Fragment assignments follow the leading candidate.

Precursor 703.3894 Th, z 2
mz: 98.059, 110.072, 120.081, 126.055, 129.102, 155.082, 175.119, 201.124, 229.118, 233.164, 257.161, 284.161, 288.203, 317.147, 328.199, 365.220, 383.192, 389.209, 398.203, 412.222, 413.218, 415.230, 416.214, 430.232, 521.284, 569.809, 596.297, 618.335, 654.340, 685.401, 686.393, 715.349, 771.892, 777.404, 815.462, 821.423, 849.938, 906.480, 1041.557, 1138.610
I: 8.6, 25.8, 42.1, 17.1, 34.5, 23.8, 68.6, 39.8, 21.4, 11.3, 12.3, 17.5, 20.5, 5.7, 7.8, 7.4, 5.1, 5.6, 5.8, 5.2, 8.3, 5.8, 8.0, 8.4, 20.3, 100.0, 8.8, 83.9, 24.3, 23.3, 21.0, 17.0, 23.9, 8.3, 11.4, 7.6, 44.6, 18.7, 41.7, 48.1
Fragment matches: y1 175.119, y2 288.203, y7 815.462, y9 1041.557, y9++ 521.284, y10 1138.610, y10++ 569.809, y11++ 618.335, b4 365.220, internal GP 155.082, internal VE-CO 201.124, internal VE 229.118
Top hit: LGPPPEGELVELR, 99%
Error: +2.1 ppm
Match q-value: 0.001
From protein: Lysine-specific demethylase 4B (Kdm4b, Q91VY5)
Protein's organism: Mus musculus
Order not shown by the fragments: L1-G2, P5-E6, G7-E11

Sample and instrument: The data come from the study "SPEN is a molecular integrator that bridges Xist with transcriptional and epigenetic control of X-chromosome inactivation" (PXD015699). Organism(s): Mus musculus. Sample conditions: material: nuclear extract; extract: GFP-trap immunoprecipitate. The digest was prepared with trypsin. Instrument: Q Exactive HF-X; fragmentation: HCD.